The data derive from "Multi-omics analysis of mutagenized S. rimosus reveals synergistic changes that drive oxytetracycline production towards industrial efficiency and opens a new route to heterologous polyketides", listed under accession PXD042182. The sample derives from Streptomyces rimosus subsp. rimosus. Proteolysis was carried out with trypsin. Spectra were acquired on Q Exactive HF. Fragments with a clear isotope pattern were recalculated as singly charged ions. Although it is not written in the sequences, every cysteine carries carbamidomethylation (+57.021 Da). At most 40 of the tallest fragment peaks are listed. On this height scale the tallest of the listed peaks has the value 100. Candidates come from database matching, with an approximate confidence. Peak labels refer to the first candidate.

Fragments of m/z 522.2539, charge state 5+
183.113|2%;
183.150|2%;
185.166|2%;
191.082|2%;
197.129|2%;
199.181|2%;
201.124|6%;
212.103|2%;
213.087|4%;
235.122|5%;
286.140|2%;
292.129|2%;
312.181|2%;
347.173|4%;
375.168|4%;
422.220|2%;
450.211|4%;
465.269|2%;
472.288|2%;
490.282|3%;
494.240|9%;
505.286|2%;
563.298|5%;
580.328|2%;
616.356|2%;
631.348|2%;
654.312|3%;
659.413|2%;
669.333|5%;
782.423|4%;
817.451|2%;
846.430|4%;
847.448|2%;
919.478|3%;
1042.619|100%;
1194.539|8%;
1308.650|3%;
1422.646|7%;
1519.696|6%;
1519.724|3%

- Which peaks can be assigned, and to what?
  [(312.181, "y2 +HR"), (669.333, "y5 +EEV"), (782.423, "y6 +L"), (919.478, "y7 +H"), (1194.539, "y9 +CD"), (654.312, "y10²⁺ +I"), (1422.646, "y11 +D"), (1519.696, "y12 +P"), (450.211, "b5"), (563.298, "b6 +I"), (846.430, "b8 +PW")]

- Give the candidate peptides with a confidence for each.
  SGAPHIPWLEPDICDHLEEVHR - 0.99